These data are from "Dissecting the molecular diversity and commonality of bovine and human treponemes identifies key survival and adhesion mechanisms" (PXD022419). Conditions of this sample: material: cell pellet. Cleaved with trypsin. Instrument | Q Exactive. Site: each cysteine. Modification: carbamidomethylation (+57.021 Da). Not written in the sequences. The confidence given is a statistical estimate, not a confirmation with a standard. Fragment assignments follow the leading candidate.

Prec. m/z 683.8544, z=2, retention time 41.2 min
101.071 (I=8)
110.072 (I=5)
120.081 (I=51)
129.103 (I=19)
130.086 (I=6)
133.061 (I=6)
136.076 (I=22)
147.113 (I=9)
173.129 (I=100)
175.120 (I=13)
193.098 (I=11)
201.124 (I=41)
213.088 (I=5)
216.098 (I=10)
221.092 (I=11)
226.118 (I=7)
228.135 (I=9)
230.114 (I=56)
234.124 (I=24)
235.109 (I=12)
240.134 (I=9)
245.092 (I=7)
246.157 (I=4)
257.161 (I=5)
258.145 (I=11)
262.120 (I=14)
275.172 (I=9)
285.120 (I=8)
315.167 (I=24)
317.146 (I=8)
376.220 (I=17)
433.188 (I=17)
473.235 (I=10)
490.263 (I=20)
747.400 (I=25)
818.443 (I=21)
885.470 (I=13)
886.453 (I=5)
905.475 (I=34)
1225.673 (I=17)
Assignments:
y1 147.113
y2 275.172
y3 376.220
y4 490.263
y7 747.400
y8 818.443
y9 905.475
b2 201.124
b3 315.167
y1-H2O 129.103
y1-NH3 130.086
y2-H2O 257.161
y2-NH3 258.145
y4-NH3 473.235
a2 173.129
NT internal 216.098
LN internal 228.135
TQ internal 230.114
NF-CO internal 234.124
FS internal 235.109
NF internal 262.120
imm(Q) 101.071
imm(F) 120.081
Best hit: SLNFSAGSINTQK
Assignment confidence: 99%
Modifications: none
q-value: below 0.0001
Source protein: Tetratricopeptide repeat protein (FUT82_06530, A0A0B7GV15)
Position in protein: 119-131
Neutral mass: 1365.694 Da